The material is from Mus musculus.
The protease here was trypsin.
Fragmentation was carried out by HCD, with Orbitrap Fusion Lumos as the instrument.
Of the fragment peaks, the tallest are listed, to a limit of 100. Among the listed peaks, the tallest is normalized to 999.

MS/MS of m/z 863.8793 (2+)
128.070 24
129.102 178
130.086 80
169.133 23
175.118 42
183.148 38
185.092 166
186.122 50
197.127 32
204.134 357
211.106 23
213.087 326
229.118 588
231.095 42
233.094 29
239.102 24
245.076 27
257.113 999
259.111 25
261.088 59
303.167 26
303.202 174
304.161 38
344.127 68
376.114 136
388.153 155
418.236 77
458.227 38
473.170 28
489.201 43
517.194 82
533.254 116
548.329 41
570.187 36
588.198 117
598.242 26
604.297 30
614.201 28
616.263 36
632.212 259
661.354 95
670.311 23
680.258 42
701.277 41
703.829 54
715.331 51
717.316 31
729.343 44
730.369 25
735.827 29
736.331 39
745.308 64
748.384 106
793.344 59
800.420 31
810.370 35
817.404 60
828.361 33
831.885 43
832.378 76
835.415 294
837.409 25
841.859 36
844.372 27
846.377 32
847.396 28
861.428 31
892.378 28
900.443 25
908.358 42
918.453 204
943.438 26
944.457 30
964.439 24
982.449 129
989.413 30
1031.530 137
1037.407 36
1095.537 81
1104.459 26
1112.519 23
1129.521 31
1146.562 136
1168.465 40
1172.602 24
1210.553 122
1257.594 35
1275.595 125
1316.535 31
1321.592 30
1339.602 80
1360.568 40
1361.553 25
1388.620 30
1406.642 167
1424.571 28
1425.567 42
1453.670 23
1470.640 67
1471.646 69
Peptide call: (+26)-TEMEDLM(ox)SSKDDVGK
Certainty: 0.90
Calculated mass: 1725.7437 Da
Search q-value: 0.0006
Source protein: Myosin-9 (Myh9, Q8VDD5)
Residues: 1504-1518
Species: Mus musculus
Neutral mass: 1725.744 Da
Explained peaks:
  128.070 b1
  129.102 y1-H2O
  130.086 y1-NH3
  186.122 y2-H2O
  204.134 y2
  229.118 a2
  233.094 EM-CO internal
  239.102 b2-H2O
  245.076 ED internal
  257.113 b2
  261.088 EM internal
  303.167 SSK internal
  303.202 y3
  376.114 MED internal
  388.153 b3
  418.236 y4
  458.227 KDDV internal
  489.201 a4
  517.194 b4
  533.254 y5
  614.201 b5-H2O
  632.212 b5
  661.354 y6
  670.311 y12^2
  703.829 y13-CH4SO^2
  717.316 a6
  730.369 y7-H2O
  735.827 y13^2
  736.331 y13^2 isotope
  745.308 b6
  748.384 y7
  817.404 y8-H2O
  831.885 parent-CH4SO^2
  835.415 y8
  918.453 y9-CH4SO
  964.439 y9-H2O
  982.449 y9
  1031.530 y10-CH4SO
  1095.537 y10
  1146.562 y11-CH4SO
  1210.553 y11
  1321.592 y12-H2O
  1339.602 y12
  1406.642 y13-CH4SO
  1424.571 b12
  1425.567 b12 isotope
  1470.640 y13
  1471.646 y13 isotope